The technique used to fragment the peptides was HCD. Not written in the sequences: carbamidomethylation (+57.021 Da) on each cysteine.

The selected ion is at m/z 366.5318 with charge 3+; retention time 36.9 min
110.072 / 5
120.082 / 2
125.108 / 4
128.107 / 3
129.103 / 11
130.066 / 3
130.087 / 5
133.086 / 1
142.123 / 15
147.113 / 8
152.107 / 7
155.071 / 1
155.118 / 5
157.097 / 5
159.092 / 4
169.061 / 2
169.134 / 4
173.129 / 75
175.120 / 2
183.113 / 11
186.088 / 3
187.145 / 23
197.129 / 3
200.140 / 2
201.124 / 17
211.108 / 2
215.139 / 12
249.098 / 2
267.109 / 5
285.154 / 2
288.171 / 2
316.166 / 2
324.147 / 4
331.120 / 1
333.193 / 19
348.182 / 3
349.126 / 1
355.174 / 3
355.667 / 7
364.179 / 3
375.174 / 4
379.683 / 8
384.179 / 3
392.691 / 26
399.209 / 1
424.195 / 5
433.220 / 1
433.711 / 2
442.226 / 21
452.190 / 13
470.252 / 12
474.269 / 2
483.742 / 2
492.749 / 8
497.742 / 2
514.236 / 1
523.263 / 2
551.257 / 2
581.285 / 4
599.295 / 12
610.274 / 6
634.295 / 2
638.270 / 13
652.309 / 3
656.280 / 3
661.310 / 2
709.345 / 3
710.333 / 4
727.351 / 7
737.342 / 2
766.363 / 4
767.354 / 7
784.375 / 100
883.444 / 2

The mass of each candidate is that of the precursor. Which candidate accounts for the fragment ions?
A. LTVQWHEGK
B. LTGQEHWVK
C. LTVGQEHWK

The answer is C. Matched fragment ions of the b and y series: 7 for A, 5 for B and 12 for C.

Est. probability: 0.99
Peak assignments: y6 = 784.375 | internal TV-28 = 173.129 | y6^2 = 392.691 | a2 = 187.145 | y7^2 = 442.226 | y2 = 333.193 | internal TV = 201.124 | internal GQEH = 452.190 | y3 = 470.252 | b2 = 215.139 | y4 = 599.295 | internal TV-18 = 183.113 | y1-18 = 129.103 | y8^2 = 492.749 | y1 = 147.113 | y6-17 = 767.354 | y5 = 727.351 | y5-17^2 = 355.667 | immonium H = 110.072 | internal VG = 157.097 | internal EH = 267.109 | y1-17 = 130.087 | y5-17 = 710.333 | internal HW = 324.147 | y6-18 = 766.363 | immonium W = 159.092 | y4-18 = 581.285 | internal GQ = 186.088 | y5-18^2 = 355.174 | y5^2 = 364.179 | y6-17^2 = 384.179 | b2-18 = 197.129 | y5-18 = 709.345 | y7 = 883.444 | internal VGQ = 285.154 | y2-17 = 316.166 | internal EH-18 = 249.098 | y7-17^2 = 433.711 | y8-18^2 = 483.742 | y7-18^2 = 433.220